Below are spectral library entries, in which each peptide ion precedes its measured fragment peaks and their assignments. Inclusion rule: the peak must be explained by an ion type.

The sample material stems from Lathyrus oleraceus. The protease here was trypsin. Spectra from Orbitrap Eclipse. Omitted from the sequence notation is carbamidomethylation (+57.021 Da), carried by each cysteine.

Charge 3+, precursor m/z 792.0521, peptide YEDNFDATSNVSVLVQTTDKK
120.08/444 (imm. F)
129.10/288 (y1-H2O)
130.09/138 (y1-NH3)
136.08/999 (imm. Y)
147.11/154 (y1)
185.16/531 (VL-CO internal)
202.08/172 (SN internal)
213.16/200 (VL internal)
217.08/138 (TD internal)
265.12/617 (a2)
275.21/181 (y2)
293.11/323 (b2)
408.14/126 (b3)
592.33/223 (y5)
703.36/111 (y6-NH3)
720.40/430 (y6)
760.42/160 (y14++)
795.94/209 (y15++)
819.46/390 (y7)
853.45/344 (y16++)
926.98/113 (y17++)
932.54/503 (y8)
1041.54/207 (y19++)
1118.64/716 (y10)
1418.80/148 (y13)
Probability: 99%

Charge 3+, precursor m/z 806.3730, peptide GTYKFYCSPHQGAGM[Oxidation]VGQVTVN
133.06/261 (y1)
136.08/108 (imm. Y)
173.13/290 (VT-CO internal)
183.11/136 (VT-H2O internal)
186.09/94 (QG internal)
201.12/193 (VT internal)
215.10/42 (y2-NH3)
232.13/195 (y2)
285.16/60 (VGQ internal)
292.17/99 (YK internal)
294.15/58 (a3)
304.13/76 (b3-H2O)
333.18/76 (y3)
450.23/66 (b4)
579.29/46 (b5-H2O)
597.30/128 (b5)
685.31/39 (b11++)
713.81/41 (b12++)
749.34/77 (b13++)
760.37/101 (b6)
768.84/48 (b14-H2O++)
777.84/530 (b14++)
842.36/82 (b15-H2O++)
851.36/999 (b15++)
900.90/436 (b16++)
920.40/147 (b7)
929.41/413 (b17++)
979.44/76 (a8)
984.43/63 (y18++)
993.43/412 (b18++)
993.94/564 (b18++ 13C)
1007.43/79 (b8)
1042.97/84 (b19++)
1043.47/130 (b19++ 13C)
1084.49/164 (b20-H2O++)
1084.99/238 (b20-NH3++)
1093.49/44 (b20++)
1241.54/55 (b10)
1369.60/55 (b11)
Probability: 99%